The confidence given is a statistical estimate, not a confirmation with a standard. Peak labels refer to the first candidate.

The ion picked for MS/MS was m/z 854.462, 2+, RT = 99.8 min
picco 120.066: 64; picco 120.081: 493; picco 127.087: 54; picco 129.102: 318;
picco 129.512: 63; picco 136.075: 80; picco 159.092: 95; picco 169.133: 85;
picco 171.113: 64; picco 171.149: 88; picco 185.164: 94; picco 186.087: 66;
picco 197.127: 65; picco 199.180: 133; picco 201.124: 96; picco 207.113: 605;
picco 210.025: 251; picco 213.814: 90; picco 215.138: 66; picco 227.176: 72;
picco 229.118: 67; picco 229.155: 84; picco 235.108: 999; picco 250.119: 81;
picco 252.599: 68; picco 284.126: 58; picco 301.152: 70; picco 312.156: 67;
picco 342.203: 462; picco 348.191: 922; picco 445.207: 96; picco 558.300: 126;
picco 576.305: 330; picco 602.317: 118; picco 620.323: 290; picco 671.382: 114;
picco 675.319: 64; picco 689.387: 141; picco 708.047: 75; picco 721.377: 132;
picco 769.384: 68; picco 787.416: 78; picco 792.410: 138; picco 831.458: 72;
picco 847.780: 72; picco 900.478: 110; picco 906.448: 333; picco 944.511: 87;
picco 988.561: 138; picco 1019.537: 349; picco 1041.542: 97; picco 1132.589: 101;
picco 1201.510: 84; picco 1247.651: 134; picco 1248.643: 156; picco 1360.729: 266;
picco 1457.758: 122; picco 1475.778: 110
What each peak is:
mz,ion
120.066,y1
620.323,y6
721.377,y7
792.410,y8
906.448,y9
1019.537,y10
1247.651,y12
1360.729,y13
235.108,b2
348.191,b3
576.305,b5
689.387,b6
1475.778,b14
215.138,y2-H2O
602.317,y6-H2O
558.300,b5-H2O
671.382,b6-H2O
1457.758,b14-H2O
207.113,a2
186.087,int(NA)
199.180,int(LL-CO)
201.124,int(SL)
227.176,int(LL)
229.118,int(LD)
301.152,int(GKD)
342.203,int(LLD)
120.081,imm. F
Potential peptides:
* SFLLDLLNATGKDSLT: confident
Molecular formula: C76H126N18O26; Theoretical neutral mass: 1706.9091 Da; Intensity explained: 69%; Taxon: Homo sapiens; Precursor neutral mass: 1706.909 Da; Residues whose order the peaks leave open: S1-F2, G11-S14

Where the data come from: The biological material was derived from Homo sapiens. The sample: material: lung tissue; clinical group: lung adenocarcinoma tumor; method: nanoLC-MS/MS, Q Exactive Plus, data-dependent, label-free. Fragmentation by HCD.